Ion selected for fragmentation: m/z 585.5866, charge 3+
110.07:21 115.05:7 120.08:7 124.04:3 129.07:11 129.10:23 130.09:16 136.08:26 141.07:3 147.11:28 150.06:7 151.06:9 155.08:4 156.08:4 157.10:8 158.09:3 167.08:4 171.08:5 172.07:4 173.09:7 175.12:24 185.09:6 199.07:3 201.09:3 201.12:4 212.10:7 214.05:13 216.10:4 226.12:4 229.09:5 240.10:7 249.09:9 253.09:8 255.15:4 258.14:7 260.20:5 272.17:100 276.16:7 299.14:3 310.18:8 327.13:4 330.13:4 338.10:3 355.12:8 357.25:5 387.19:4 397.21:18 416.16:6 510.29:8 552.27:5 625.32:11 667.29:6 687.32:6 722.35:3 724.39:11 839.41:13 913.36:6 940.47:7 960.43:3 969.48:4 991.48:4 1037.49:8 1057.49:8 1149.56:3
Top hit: TM(ox)AGGNDYEIYHDPR
Probability: 0.90
Other possibilities: -
Calculated monoisotopic mass: 1753.7366 Da
Precursor error: +0.8 ppm
Matched intensity: 36%
Order not shown by the fragments: T1-M2, A3-I10, Y11-D13
Fragment matches: 272.17 y2 | 136.08 imm Y | 175.12 y1 | 110.07 imm H | 249.09 b2 | 687.32 y5 | 185.09 b2-64 | 416.16 b5-18 | 229.09 internal GGN | 255.15 y2-17 | 158.09 y1-17

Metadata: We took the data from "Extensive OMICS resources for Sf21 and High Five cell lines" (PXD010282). Species in the dataset: Spodoptera frugiperda and Trichoplusia ni. Recorded for this sample: strain: Sf21; material: cells; extract: tryptic peptides, high pH reversed-phase prefractionated; method: MaxQuant Andromeda peak list, HCD FTMS. The enzyme used for digestion was trypsin. Note that fragments of known charge are reported as if singly charged.